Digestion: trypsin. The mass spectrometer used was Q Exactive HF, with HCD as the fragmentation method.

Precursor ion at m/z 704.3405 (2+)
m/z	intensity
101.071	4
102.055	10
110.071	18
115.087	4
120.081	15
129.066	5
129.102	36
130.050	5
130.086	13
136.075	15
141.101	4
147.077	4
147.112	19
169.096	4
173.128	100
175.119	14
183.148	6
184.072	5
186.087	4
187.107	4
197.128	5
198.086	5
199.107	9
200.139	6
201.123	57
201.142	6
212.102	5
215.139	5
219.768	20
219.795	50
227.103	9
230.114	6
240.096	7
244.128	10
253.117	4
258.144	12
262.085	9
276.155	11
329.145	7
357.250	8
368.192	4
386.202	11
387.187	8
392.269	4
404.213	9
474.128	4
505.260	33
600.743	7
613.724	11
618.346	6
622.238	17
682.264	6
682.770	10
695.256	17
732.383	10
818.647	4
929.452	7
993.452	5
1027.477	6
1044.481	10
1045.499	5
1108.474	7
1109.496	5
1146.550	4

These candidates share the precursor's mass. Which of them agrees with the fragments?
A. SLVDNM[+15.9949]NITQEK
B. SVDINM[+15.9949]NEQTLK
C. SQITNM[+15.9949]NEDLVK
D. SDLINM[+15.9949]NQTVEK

A
b and y ions matched: 9 for A, 5 for B, 1 for C and 2 for D.

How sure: 99%
Fragment matches:
* 147.112 = y1 +K
* 276.155 = y2 +E
* 404.213 = y3 +Q
* 505.260 = y4 +T
* 618.346 = y5 +I
* 732.383 = y6 +N
* 993.452 = y8 +NM[+15.9949]
* 1108.474 = y9 +D
* 201.123 = b2 +SL
* 129.102 = y1-H2O
* 130.086 = y1-NH3
* 258.144 = y2-H2O
* 386.202 = y3-H2O
* 387.187 = y3-NH3
* 173.128 = a2
* 197.128 = int(IT-H2O)
* 212.102 = int(TQ-H2O)
* 215.139 = int(IT)
* 230.114 = int(TQ)
* 262.085 = int(NM[+15.9949])
* 329.145 = int(VDN)
* 101.071 = Q immonium
* 102.055 = E immonium